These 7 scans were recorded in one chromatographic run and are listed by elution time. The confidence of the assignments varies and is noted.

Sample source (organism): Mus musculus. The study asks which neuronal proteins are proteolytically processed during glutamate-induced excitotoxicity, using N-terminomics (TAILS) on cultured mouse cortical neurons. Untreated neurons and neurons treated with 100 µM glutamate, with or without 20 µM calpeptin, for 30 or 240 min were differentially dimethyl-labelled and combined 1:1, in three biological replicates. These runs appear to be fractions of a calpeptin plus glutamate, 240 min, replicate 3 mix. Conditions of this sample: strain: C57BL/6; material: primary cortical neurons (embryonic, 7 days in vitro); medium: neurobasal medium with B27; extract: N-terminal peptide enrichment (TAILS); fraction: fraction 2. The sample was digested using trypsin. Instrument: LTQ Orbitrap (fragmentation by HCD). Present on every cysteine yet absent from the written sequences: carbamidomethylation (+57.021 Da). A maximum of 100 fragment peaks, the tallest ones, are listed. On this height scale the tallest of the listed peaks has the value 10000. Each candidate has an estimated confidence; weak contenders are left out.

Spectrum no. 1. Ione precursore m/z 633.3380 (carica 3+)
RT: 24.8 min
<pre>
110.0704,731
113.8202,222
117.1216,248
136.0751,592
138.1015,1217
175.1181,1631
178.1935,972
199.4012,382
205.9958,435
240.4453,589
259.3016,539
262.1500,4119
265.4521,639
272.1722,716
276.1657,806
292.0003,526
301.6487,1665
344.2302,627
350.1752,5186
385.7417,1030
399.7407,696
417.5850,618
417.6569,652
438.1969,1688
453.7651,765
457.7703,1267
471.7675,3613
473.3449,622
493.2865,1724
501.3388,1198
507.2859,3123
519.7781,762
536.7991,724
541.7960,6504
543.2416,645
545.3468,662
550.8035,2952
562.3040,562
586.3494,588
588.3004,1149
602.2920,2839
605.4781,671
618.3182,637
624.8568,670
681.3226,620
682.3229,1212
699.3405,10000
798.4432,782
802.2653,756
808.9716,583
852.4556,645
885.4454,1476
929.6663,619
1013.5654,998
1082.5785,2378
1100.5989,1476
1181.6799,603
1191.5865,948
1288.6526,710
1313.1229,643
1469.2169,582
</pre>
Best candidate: TSK(me2)K(me2)PAESGASVPPQDSR, probability 0.85
Ion assignments: y1 at 175.12 | y2 at 262.15 | y5++ at 301.65 | y6++ at 350.18 | b7++ at 399.74 | internal PPQD at 438.20 | b9++ at 471.77 | a4 at 473.34 | b4 at 501.34 | b10++ at 507.29 | b11-H2O++ at 541.80 | b11++ at 550.80 | y5 at 602.29 | y6-NH3 at 682.32 | y6 at 699.34 | y8 at 885.45 | b10 at 1013.57 | b11-H2O at 1082.58 | b11 at 1100.60

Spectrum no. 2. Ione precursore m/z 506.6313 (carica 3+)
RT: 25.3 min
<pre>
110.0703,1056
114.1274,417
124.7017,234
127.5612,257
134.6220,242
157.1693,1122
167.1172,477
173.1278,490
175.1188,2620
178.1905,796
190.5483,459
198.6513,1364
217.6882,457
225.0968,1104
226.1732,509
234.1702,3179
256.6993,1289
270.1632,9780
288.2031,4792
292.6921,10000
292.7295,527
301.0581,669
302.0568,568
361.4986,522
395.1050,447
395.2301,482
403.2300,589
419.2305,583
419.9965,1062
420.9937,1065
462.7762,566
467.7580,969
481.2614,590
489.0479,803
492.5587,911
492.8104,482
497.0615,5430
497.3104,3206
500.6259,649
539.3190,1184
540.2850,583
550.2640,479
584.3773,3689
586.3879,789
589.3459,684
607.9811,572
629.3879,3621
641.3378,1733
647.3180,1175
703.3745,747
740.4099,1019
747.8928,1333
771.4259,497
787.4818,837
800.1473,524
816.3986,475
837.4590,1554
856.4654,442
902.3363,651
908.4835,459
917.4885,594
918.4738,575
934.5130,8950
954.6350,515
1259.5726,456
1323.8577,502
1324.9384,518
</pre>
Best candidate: (me2)-K(me2)K(me2)QDPPVTHDLR, probability 0.90
Ion assignments: imm H at 110.07 | a1 at 157.17 | y1 at 175.12 | b3-H2O++ at 226.17 | y2 at 288.20 | b4++ at 292.69 | internal PPVT at 395.23 | y3 at 403.23 | y7++ at 419.23 | y8++ at 467.76 | p-H2O+++ at 500.63 | y4 at 540.29 | internal PVTHD at 550.26 | b4 at 584.38 | y5 at 641.34 | internal PPVTHD at 647.32 | y6 at 740.41 | y7 at 837.46 | y8-NH3 at 917.49 | y8 at 934.51

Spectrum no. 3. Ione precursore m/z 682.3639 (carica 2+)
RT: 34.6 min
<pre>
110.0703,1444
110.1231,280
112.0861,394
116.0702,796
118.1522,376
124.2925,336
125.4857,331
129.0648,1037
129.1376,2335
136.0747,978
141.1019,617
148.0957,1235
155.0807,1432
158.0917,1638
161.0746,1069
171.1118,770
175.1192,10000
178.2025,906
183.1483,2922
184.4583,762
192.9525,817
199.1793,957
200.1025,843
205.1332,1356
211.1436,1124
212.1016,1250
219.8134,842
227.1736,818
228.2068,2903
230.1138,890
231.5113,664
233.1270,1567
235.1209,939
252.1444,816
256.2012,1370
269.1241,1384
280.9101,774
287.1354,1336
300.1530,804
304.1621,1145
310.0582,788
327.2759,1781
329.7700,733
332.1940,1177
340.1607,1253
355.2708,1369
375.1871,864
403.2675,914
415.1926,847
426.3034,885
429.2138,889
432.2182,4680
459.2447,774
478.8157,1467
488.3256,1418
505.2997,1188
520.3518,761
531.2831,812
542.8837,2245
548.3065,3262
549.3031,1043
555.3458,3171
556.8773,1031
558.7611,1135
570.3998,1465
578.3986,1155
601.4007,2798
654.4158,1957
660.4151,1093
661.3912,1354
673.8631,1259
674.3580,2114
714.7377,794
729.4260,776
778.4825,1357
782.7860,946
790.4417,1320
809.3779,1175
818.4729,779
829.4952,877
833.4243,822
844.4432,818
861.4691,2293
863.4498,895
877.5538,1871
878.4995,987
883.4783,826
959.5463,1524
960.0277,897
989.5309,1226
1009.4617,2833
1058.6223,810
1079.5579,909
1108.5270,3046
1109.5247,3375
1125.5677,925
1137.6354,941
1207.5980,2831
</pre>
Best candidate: (me2)-KVVAEVYDQER, probability 0.60; alternatively K(me2)VVAEVYDQER, probability 0.30
Ion assignments (best match): imm R-NH3 at 112.09 | a1 at 129.14 | imm Y at 136.07 | y1-NH3 at 158.09 | y1 at 175.12 | a2 at 228.21 | b2 at 256.20 | y2-NH3 at 287.14 | internal VAE at 300.15 | y2 at 304.16 | a3 at 327.28 | b3 at 355.27 | y3-NH3 at 415.19 | b4 at 426.30 | y3 at 432.22 | b5 at 555.35 | b6 at 654.42 | y6 at 809.38 | y8 at 1009.46 | y9 at 1108.53 | y9 13C at 1109.52 | y10 at 1207.60

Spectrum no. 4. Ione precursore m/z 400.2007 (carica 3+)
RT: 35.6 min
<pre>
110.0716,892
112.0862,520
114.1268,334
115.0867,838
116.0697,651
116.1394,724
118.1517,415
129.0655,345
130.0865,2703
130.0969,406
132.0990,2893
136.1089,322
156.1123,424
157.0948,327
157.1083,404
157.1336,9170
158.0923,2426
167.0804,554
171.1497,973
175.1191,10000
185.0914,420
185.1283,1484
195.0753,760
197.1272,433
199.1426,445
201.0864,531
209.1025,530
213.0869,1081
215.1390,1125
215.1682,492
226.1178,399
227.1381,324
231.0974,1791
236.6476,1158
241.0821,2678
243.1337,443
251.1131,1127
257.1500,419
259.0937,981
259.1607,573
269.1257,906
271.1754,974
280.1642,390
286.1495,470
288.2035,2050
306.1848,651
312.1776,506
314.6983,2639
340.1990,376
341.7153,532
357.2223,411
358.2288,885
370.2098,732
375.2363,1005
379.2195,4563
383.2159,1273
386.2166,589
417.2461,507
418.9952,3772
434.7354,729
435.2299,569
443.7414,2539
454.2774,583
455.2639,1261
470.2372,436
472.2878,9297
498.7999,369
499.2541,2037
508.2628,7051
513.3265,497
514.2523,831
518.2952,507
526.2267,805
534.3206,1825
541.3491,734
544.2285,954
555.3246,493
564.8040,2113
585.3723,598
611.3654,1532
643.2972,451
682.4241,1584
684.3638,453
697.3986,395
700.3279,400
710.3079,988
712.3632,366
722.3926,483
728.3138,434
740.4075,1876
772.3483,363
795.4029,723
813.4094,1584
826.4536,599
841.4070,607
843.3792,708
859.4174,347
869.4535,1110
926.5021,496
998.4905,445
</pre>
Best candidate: (me2)-EVVAEEMAHR, probability 0.90; alternatively PAGEGQGEPSLR isolated at M+1, probability 0.05
Ion assignments (best match): imm H at 110.07 | imm R-NH3 at 112.09 | a1 at 130.09 | y1-H2O at 157.11 | y1-NH3 at 158.09 | y1 at 175.12 | b2 at 257.15 | y2 at 312.18 | y3 at 383.22 | y4 at 514.25 | y5 at 643.30 | y6 at 772.35 | y7 at 843.38

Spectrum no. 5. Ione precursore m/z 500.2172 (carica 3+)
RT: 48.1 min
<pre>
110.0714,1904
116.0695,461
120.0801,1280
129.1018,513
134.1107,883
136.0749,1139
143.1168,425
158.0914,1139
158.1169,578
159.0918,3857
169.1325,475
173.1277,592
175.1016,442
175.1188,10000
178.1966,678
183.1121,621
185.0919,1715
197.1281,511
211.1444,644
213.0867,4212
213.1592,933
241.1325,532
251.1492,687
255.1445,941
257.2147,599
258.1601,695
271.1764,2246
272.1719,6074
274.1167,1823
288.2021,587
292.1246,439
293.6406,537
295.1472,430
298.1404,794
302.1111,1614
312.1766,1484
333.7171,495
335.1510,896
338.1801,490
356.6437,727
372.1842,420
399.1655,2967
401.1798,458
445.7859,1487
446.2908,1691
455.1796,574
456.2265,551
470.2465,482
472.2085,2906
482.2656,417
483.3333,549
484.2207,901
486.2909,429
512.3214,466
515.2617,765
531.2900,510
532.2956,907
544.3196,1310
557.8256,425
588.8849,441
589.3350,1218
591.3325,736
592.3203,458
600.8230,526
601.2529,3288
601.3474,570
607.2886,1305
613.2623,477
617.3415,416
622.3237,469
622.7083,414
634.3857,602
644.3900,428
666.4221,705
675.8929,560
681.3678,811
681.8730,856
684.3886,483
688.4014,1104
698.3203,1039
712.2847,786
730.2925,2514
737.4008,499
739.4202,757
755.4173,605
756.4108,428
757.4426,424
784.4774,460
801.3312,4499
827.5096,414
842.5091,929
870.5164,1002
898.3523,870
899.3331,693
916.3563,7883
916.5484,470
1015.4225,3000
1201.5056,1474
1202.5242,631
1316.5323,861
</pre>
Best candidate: not identified

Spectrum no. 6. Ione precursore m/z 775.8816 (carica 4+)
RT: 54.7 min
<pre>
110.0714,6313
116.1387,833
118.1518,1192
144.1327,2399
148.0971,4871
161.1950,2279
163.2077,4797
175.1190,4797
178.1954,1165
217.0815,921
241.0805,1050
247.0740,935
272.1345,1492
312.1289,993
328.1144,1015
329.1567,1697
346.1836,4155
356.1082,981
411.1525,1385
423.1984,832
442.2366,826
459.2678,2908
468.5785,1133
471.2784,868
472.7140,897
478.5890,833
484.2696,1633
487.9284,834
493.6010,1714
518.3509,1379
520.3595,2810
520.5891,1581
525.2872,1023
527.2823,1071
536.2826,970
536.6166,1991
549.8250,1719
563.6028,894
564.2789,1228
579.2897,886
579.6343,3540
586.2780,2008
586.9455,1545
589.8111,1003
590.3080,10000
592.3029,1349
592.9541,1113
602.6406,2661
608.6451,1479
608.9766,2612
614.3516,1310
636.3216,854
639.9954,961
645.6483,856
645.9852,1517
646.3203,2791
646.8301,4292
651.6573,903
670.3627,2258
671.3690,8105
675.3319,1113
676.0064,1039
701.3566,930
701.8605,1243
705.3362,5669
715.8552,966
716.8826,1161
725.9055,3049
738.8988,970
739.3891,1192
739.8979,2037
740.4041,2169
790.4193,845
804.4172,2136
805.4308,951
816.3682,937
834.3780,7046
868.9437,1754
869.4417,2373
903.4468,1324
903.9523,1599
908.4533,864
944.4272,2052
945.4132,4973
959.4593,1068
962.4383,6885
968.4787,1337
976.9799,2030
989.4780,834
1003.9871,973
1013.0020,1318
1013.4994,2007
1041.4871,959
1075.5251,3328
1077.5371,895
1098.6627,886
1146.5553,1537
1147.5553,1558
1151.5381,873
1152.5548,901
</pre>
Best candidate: (me2+4)-K(me2+4)LTDTSK(me2+4)DDENHEESEALQEDMLGNR, probability 0.40
Ion assignments: imm H at 110.07 | y1 at 175.12 | y2-NH3 at 272.13 | y3-NH3 at 329.16 | y3 at 346.18 | y4-NH3 at 442.24 | y4 at 459.27 | y8-H2O++ at 472.71 | y5 at 590.31 | b17+++ at 676.01 | y6 at 705.34 | b13++ at 805.43 | y7-H2O at 816.37 | y7 at 834.38 | y8-H2O at 944.43 | y8-NH3 at 945.41 | y8 at 962.44 | b17++ at 1013.50 | y9 at 1075.53 | y10 at 1146.56 | y10 13C at 1147.56

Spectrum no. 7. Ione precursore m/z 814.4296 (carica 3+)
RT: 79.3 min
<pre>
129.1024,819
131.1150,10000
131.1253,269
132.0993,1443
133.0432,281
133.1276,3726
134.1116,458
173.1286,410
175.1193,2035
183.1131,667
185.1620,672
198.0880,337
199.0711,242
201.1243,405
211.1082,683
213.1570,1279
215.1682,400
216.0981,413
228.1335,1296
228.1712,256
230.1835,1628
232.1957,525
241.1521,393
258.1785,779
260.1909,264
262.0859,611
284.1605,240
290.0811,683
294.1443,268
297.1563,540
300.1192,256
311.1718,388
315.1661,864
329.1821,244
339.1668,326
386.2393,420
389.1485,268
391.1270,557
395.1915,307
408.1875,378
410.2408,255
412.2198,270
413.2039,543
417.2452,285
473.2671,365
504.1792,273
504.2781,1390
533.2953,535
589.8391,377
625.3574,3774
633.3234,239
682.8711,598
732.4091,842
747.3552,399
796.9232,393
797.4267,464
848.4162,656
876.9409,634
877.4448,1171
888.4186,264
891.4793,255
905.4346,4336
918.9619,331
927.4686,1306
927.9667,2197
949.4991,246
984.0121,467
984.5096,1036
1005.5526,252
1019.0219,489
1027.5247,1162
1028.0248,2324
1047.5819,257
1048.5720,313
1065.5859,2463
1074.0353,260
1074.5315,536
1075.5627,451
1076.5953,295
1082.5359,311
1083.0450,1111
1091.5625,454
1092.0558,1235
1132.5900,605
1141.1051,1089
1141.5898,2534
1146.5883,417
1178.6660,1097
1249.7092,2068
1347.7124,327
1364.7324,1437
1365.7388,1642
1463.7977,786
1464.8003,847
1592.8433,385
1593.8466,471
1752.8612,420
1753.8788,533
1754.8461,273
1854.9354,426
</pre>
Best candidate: (me2+4)-QVQSLTCEVDALK(me2+4)GTNESLER, probability 0.90
Ion assignments: imm C(cam) at 133.04 | a1 at 133.13 | internal SL-CO at 173.13 | y1 at 175.12 | internal SL-H2O at 183.11 | internal QS-H2O at 198.09 | internal SL at 201.12 | internal QS at 216.10 | internal VQ at 228.13 | a2 at 232.20 | b2 at 260.19 | internal TC at 262.09 | internal CE at 290.08 | internal VQS-H2O at 297.16 | internal QSL-H2O at 311.17 | internal VQS at 315.17 | internal QSL at 329.18 | internal CEV at 389.15 | internal TCE at 391.13 | y3 at 417.25 | internal CEVD at 504.18 | y4 at 504.28 | y9++ at 533.30 | y10++ at 589.84 | y11++ at 625.36 | y5 at 633.32 | y12++ at 682.87 | y13++ at 732.41 | y6 at 747.36 | y14++ at 796.92 | y14++ 13C at 797.43 | y7 at 848.42 | y15++ at 876.94 | y15++ 13C at 877.44 | y8-NH3 at 888.42 | y8 at 905.43 | y16-NH3++ at 918.96 | y16++ at 927.47 | y16++ 13C at 927.97 | y17++ at 984.01 | y17++ 13C at 984.51 | y18-NH3++ at 1019.02 | y18++ at 1027.52 | y18++ 13C at 1028.02 | y9-H2O at 1047.58 | y9-NH3 at 1048.57 | y9 at 1065.59 | y19-H2O++ at 1082.54 | y19-NH3++ at 1083.05 | y19++ at 1091.56 | y20-NH3++ at 1132.59 | y20++ at 1141.11 | y10 at 1178.67 | y11 at 1249.71 | y12-NH3 at 1347.71 | y12 at 1364.73 | y12 13C at 1365.74 | y13 at 1463.80 | y13 13C at 1464.80 | y14 at 1592.84 | y14 13C at 1593.85 | y15 at 1752.86 | y15 13C at 1753.88